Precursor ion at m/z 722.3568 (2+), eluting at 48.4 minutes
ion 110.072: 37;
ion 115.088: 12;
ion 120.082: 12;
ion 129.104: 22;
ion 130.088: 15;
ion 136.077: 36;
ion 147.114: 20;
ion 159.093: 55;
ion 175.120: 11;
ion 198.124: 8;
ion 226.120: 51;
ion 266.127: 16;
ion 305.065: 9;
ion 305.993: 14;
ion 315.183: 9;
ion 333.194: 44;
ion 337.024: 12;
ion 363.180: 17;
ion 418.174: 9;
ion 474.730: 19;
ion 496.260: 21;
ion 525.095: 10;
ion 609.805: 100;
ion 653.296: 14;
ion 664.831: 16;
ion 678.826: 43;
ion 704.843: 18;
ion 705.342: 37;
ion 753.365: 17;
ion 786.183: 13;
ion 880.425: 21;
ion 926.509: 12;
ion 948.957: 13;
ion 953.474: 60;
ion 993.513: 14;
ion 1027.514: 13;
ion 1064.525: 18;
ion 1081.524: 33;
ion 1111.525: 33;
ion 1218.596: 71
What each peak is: {"y(1) +K": 147.114, "y(2) +W": 333.194, "y(3) +Y": 496.260, "y(5) +QE": 753.365, "y(7) +SI": 953.474, "y(8) +Q": 1081.524, "y(9) +H": 1218.596, "y(9)++": 609.805, "b(2) +PQ": 226.120, "b(3) +H": 363.180, "b(8)++": 474.730, "b(9) +Y": 1111.525, "y(1)-H2O": 129.104, "y(1)-NH3": 130.088, "y(2)-H2O": 315.183, "y(8)-NH3": 1064.525, "y(10)-H2O++": 664.831, "a(2)": 198.124, "internal-QH": 266.127, "H immonium": 110.072, "Y immonium": 136.077, "W immonium": 159.093}
First choice: PQHQSIQEYWK, probability 0.99
Modified residues: none
Error: +3.3 ppm
Share of listed intensity explained: 71%
Protein match: Calcium uptake protein 2, mitochondrial (MICU2, Q8IYU8)
Neutral mass: 1442.699 Da
Residues the ladder does not order: P1-Q2, S5-I6, Q7-E8

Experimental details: Sample species: Homo sapiens. Ion dissociation was performed by HCD.